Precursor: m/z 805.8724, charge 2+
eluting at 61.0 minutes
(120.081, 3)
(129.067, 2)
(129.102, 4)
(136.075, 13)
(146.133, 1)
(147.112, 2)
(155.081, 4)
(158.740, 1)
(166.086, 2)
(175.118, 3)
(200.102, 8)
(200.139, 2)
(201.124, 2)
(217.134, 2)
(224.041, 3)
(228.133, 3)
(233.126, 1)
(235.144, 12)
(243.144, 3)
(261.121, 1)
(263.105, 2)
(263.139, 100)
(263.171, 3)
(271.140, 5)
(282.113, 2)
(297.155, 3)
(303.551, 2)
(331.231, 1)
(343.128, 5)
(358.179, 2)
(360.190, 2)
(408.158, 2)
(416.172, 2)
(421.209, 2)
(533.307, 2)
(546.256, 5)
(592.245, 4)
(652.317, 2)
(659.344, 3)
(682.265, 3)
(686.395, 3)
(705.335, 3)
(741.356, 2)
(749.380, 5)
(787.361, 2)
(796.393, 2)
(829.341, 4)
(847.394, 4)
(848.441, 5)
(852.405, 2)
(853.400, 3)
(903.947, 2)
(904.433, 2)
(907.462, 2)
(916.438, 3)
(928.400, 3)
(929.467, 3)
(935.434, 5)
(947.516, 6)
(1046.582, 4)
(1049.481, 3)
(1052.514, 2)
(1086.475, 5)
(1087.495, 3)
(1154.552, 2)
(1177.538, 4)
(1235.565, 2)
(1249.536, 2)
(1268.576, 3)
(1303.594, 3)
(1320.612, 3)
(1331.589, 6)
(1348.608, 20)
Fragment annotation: 120.081: Imm-F | 136.075: Imm-Y | 166.086: y1 | 201.124: internal TV | 235.144: a2 | 263.139: b2 | 416.172: internal FHM | 421.209: b4 | 935.434: b8 | 1049.481: b9 | 1177.538: b10 | 1320.612: a12 | 1331.589: b12-NH3 | 1348.608: b12
Assignment: VYGTVFHMNQGNPF
Estimated confidence: confident
Not ruled out: none
Mods: none
Error: -2.8 ppm
Matched intensity: 51%
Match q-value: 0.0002
Cleavage: one end was not made by the enzyme
Order not fixed by the main ion series: V1-Y2, G3-T4, V5-M8, G11-N12

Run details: The sample under study is from Bos taurus. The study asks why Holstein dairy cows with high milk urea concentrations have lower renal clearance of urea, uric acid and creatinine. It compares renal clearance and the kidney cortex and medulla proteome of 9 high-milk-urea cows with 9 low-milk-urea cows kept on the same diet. Sample details: strain: German Holstein; material: kidney cortex and medulla; medium: total mixed ration, 15% crude protein. Proteins were proteolysed with trypsin. What were the spectra measured on? Q Exactive HF.